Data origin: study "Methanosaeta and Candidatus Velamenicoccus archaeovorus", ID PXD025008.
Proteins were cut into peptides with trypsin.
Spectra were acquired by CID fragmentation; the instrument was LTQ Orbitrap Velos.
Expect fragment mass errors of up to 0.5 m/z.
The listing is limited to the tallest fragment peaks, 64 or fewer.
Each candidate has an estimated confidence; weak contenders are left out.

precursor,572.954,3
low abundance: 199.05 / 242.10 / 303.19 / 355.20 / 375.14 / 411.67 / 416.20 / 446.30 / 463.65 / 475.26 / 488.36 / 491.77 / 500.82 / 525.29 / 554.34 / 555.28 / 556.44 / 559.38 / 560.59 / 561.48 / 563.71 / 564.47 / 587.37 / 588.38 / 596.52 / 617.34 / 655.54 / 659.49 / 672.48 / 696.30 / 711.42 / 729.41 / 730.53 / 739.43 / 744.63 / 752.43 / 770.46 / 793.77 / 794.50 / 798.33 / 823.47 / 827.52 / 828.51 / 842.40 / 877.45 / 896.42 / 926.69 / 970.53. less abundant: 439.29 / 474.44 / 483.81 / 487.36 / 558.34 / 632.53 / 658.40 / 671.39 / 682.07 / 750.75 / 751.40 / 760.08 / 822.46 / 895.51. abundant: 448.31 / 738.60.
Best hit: VVFELYAPSDAYSQK - 99%
PTMs: none | Chemical formula: C80H117N17O25 | Calculated mass: 1715.8407 Da | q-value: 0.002 | Neutral mass: 1715.840 Da
Peak annotations:
- y8^2, 448.31
- b6, 751.40
- y13^2, 760.08
- y9^2, 483.81
- b7, 822.46
- y8-H2O^2, 439.29
- y8, 895.51
- b10^2, 561.48
- b6 M+1, 752.43
- b7 M+1, 823.47
- y4, 525.29
- y8 M+1, 896.42
- b2, 199.05
- y6, 711.42
- y7, 798.33